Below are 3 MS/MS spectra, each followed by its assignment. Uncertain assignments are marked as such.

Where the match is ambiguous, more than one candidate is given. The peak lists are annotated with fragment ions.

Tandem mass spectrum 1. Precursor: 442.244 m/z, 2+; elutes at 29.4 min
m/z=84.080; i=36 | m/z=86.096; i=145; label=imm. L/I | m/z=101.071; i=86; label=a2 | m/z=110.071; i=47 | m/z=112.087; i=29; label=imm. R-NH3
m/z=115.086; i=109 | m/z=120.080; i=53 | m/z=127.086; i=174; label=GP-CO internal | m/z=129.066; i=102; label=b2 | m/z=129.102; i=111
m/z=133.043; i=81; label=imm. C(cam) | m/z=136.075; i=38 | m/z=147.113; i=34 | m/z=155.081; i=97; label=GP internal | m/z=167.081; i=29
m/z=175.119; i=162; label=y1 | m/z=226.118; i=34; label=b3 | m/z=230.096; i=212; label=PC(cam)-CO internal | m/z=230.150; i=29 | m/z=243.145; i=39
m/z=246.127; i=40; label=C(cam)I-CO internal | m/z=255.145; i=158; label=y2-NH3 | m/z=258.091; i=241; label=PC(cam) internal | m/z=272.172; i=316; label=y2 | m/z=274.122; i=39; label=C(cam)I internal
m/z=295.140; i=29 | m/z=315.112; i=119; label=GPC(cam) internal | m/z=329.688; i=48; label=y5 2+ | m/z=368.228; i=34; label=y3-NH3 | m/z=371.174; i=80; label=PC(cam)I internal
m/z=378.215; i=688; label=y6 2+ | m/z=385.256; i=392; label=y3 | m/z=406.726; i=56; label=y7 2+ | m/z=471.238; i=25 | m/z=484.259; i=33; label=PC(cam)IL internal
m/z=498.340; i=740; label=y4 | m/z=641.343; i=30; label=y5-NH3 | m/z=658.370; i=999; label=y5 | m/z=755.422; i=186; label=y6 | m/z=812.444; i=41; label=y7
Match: AGPC(cam)ILPR (almost certain, 99%)

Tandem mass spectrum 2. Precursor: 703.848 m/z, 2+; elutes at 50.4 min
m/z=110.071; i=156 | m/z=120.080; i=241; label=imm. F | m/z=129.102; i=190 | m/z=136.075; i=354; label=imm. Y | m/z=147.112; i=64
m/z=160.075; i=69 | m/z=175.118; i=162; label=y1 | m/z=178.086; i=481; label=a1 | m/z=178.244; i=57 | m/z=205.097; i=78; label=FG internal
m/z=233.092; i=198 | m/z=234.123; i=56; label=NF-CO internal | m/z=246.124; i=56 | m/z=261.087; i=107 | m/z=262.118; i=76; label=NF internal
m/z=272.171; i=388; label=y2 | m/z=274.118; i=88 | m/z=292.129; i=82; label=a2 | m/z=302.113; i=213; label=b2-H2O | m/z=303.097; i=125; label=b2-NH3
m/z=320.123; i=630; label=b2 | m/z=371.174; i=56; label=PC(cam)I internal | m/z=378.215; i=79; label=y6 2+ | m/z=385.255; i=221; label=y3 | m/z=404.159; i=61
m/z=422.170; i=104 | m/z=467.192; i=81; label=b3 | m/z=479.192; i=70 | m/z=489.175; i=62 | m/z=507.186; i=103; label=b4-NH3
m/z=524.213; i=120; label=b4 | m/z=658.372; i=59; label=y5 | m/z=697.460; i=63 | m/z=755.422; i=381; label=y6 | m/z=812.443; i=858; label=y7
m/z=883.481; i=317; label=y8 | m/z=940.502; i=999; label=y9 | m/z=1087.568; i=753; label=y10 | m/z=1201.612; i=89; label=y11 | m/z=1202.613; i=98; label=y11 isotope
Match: (ac)-YNFGAGPC(cam)ILPR (more likely than not, 65%)

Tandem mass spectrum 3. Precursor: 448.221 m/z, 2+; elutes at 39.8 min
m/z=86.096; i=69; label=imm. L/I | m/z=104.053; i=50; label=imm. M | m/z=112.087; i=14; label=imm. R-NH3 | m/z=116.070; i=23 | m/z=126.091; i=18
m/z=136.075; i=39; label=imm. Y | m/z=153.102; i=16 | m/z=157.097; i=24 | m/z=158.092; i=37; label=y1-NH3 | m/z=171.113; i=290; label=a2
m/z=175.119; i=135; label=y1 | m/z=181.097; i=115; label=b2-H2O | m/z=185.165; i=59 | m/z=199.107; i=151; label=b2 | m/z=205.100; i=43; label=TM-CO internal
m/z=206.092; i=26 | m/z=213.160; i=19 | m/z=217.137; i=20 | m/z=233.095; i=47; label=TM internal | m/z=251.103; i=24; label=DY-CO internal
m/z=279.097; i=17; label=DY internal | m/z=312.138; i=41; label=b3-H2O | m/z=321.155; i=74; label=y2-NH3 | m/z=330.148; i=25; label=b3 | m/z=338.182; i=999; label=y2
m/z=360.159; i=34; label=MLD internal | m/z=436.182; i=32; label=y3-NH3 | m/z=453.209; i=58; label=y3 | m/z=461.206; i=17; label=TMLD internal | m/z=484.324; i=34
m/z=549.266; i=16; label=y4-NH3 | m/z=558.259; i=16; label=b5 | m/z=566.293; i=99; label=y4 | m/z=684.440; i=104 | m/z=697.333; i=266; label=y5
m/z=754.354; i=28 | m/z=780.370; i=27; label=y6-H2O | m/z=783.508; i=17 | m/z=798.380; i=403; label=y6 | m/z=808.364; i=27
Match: PTMLDYR (almost certain, 99%)

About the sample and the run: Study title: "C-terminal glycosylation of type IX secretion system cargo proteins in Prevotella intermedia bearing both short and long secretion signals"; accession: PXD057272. The sample analysed here came from Prevotella intermedia ATCC 25611 = DSM 20706. Anaerobic culture 24 h; membrane, vesicle and culture fluid fractions; partial TFMS deglycosylation; SDS-PAGE into 12 gel segments, in-gel trypsin digestion; nanoLC-MS/MS on Orbitrap Fusion Lumos with FAIMS (-25/-45 V), HCD and targeted CID. Proteolysis was carried out with trypsin. The peptides were measured on Orbitrap Fusion Lumos.